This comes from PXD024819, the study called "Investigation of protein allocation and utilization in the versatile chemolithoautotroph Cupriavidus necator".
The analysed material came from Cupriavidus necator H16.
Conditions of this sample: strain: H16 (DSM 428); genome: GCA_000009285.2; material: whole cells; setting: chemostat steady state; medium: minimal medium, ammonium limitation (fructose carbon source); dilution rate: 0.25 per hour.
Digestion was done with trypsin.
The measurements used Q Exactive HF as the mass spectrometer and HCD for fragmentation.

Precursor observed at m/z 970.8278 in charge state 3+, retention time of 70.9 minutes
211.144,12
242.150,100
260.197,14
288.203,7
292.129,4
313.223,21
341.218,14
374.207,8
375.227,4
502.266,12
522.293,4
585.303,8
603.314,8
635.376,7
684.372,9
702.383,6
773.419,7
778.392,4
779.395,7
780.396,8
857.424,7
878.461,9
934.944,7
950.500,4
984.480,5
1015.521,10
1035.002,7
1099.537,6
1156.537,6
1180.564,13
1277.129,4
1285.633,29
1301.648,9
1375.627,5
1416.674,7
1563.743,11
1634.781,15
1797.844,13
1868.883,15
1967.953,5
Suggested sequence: AVAVPIYQTVAYAFDSAQHGADLFDLK 0.99
Modifications: none | Chemical formula: C135H200N32O40 | Monoisotopic mass: 2909.4600 Da | Precursor error: +0.6 ppm | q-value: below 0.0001 | From protein: Aminotransferase class I/II-fold pyridoxal phosphate-dependent enzyme (metY2, Q0JZ13) | Residues: 20-46 | Taxon: Cupriavidus necator | Stretches of unproven order: A1-A3, P5-I6, Y7-Q8, S16-Q18, G20-D22, L26-K27
Ions assigned: 211.144 is internal PI; 242.150 is b3; 260.197 is y2; 292.129 is internal YQ; 313.223 is a4; 341.218 is b4; 374.207 is internal PIY; 375.227 is y3; 502.266 is internal PIYQ; 522.293 is y4; 603.314 is internal PIYQT; 635.376 is y5; 702.383 is internal PIYQTV; 878.461 is y8; 934.944 is y17²⁺; 984.480 is y18²⁺; 1015.521 is y9; 1035.002 is y19²⁺; 1180.564 is y21²⁺; 1277.129 is y23-NH3²⁺; 1285.633 is y23²⁺; 1301.648 is y12; 1416.674 is y13; 1563.743 is y14; 1634.781 is y15; 1797.844 is y16; 1868.883 is y17; 1967.953 is y18